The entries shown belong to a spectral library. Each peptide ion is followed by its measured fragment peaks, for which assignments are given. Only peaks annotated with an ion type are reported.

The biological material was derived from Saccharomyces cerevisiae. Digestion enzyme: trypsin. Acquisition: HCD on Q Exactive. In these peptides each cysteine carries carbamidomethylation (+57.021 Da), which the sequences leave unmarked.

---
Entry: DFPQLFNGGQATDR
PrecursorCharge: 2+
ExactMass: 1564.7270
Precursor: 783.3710
peaks:
  120.080: 12  # imm. F
  175.118: 31  # y1
  198.123: 13  # internal-PQ-CO
  226.118: 100  # internal-PQ
  235.107: 22  # a2
  242.149: 7  # internal-QL
  263.101: 8  # b2
  290.145: 7  # y2
  339.201: 40  # internal-PQL
  391.192: 9  # y3
  462.230: 12  # y4
  486.269: 7  # internal-FPQL
  488.213: 7  # b4
  601.295: 7  # b5
  643.808: 17  # y12-NH3++
  647.310: 10  # y6
  652.321: 48  # y12++
  704.330: 38  # y7
  801.348: 6  # y8-NH3
  818.373: 52  # y8
  948.416: 7  # y9-NH3
  965.440: 86  # y9
  1078.525: 58  # y10
  1189.563: 8  # y11-NH3
  1206.583: 11  # y11
  1303.638: 11  # y12
How sure: almost certain, 99%